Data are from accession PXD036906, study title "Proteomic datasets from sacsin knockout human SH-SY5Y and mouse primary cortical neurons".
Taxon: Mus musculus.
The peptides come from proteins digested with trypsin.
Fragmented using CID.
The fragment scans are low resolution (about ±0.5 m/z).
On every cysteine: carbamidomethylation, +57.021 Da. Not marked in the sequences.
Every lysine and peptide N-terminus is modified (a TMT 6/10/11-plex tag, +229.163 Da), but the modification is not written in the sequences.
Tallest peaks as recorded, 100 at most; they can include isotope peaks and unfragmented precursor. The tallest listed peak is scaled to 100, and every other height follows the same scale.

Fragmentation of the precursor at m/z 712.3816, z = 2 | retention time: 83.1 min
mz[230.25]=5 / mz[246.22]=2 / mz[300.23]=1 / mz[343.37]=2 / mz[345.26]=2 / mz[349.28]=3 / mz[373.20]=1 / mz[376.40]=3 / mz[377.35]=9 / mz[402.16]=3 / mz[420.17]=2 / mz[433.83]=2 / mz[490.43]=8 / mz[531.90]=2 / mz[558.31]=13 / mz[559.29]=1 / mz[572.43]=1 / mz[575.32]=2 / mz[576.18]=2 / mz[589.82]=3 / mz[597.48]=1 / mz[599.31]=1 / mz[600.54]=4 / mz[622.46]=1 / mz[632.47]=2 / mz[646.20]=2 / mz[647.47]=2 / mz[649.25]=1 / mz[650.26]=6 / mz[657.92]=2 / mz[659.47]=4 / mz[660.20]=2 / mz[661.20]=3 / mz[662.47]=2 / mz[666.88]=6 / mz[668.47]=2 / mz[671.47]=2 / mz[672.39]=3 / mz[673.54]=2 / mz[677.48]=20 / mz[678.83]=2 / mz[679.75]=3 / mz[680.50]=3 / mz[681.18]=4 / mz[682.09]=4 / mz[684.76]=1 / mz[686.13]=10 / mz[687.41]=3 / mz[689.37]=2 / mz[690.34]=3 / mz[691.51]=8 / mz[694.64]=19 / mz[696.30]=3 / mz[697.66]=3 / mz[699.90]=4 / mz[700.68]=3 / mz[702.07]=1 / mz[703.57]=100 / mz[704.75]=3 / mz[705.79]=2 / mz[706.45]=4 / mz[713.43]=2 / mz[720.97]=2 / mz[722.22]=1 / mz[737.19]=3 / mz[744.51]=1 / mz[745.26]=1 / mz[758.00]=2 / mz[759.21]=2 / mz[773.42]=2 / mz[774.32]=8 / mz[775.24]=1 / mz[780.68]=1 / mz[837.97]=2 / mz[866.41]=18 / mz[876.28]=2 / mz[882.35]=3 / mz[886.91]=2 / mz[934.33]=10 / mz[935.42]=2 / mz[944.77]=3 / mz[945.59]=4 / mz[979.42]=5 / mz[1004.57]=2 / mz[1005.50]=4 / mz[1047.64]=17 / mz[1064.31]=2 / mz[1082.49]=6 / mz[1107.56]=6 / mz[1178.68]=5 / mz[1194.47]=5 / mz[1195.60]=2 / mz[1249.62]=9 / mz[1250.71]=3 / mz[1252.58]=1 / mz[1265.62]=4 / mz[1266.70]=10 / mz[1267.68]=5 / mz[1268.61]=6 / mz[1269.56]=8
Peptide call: FLCSELQAAR (high)
Molecular formula: C59[13C]4H103N16[15N]O18S
Theoretical neutral mass: 1422.7492 Da
Mass error: -0.4 ppm
Explained intensity: 46%
Cleavages seen: 9 of 9
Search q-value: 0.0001
Protein's organism: Mus musculus
Order not fixed by the main ion series: none
Ions assigned: 246.22 y2 | 349.28 a1 | 377.35 b1 | 490.43 b2 | 558.31 y5 | 559.29 y5 M+1 | 650.26 b3 | 687.41 y6 | 703.57 p-H2O 2+ | 774.32 y7 | 775.24 y7 M+1 | 866.41 b5 | 934.33 y8 | 935.42 y8 M+1 | 979.42 b6 | 1047.64 y9 | 1107.56 b7 | 1178.68 b8 | 1249.62 b9 | 1250.71 b9 M+1